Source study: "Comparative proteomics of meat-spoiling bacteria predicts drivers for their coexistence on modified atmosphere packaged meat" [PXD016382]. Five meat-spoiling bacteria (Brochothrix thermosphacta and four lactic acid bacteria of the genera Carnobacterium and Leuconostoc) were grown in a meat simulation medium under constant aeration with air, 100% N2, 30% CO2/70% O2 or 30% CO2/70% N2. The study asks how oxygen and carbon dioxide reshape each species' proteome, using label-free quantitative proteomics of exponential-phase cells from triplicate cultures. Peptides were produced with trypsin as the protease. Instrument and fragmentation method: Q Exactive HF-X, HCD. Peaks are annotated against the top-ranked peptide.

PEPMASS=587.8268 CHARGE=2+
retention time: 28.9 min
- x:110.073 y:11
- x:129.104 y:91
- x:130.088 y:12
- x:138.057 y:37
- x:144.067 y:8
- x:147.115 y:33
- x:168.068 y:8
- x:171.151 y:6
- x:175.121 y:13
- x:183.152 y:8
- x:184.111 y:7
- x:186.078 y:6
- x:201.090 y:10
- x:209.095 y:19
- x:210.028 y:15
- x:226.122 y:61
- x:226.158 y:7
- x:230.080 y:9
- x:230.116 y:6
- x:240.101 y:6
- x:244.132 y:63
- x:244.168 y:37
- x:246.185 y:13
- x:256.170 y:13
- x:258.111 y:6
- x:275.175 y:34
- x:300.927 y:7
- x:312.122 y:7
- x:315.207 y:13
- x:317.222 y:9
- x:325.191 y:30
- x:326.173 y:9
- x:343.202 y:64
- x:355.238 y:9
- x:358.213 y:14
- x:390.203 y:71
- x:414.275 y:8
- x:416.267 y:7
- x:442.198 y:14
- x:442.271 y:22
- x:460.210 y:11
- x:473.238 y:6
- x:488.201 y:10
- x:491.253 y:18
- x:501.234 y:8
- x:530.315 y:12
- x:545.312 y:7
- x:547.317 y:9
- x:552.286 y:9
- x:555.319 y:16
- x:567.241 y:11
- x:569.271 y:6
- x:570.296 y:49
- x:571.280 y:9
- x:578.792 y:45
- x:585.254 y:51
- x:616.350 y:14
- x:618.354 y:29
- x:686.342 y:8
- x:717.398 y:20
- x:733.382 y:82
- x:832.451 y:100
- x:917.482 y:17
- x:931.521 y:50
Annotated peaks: 147.12 y1 +K, 246.19 y2 +V, 317.22 y3 +A, 547.32 y5 +TE, 618.35 y6 +A, 733.38 y7 +D, 832.45 y8 +V, 931.52 y9 +V, 530.32 y10++ +K, 244.13 b2 +DK, 343.20 b3 +V, 442.27 b4 +V, 129.10 y1-H2O, 130.09 y1-NH3, 226.12 b2-H2O, 325.19 b3-H2O, 326.17 b3-NH3, 315.21 a3, 414.28 a4, 201.09 internal EA
Shortlist: {"DKVVDATEAVK": "very high, 99%"}
Chemical formula: C50H87N13O19
Calculated monoisotopic mass: 1173.6241 Da
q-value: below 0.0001
Neutral mass: 1173.639 Da